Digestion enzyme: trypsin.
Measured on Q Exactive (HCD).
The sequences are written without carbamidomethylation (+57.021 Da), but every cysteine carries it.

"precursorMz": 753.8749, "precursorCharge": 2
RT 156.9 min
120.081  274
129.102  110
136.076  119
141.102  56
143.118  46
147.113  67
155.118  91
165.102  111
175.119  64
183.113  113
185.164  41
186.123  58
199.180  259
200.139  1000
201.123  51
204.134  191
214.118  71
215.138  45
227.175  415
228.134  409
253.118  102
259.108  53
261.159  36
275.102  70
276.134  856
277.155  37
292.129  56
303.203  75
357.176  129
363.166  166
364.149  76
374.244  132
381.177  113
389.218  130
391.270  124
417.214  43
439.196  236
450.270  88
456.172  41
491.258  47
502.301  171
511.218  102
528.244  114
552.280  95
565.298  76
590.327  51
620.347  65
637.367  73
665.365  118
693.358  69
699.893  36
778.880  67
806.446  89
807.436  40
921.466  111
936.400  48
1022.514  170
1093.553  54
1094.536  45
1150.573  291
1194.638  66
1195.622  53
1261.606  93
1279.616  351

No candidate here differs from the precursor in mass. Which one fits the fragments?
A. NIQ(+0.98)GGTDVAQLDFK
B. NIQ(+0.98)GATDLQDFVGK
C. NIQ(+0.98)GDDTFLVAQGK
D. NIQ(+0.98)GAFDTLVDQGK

Candidate B.

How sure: very high
Annotation: {"Imm-F": 120.081, "y1-H2O": 129.102, "y1": 147.113, "y2-H2O": 186.123, "a2": 200.139, "y2": 204.134, "b2": 228.134, "y3": 303.203, "b3": 357.176, "y4": 450.270, "y5": 565.298, "y6": 693.358, "y7": 806.446, "y8": 921.466, "y9": 1022.514, "y10": 1093.553, "y11": 1150.573, "y12-H2O": 1261.606, "y12": 1279.616}